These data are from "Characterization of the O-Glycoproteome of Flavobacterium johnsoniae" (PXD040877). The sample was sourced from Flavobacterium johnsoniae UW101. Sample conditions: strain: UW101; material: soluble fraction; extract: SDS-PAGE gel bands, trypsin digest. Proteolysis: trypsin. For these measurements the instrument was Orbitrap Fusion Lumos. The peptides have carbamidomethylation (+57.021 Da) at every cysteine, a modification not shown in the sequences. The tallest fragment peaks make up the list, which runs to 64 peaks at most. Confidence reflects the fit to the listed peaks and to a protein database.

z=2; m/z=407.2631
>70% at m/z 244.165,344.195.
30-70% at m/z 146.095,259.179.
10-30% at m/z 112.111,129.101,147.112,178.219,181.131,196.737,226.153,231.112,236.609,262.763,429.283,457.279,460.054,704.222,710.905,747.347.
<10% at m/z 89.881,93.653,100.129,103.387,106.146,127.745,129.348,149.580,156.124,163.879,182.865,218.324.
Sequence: KNTIIPK
How sure: 0.85
Modified residues: none; Monoisotopic mass: 812.5120 Da; Mass error: -0.4 ppm; Cleavages seen: 4 of 6; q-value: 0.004; Protein match: Carbohydrate-binding domain-containing protein (Fjoh_2035, A5FIA0); Location: 25-31
Identified fragments:
129.101: y1-H2O
147.112: y1
226.153: y2-H2O
244.165: y2
344.195: b3
429.283: a4
457.279: b4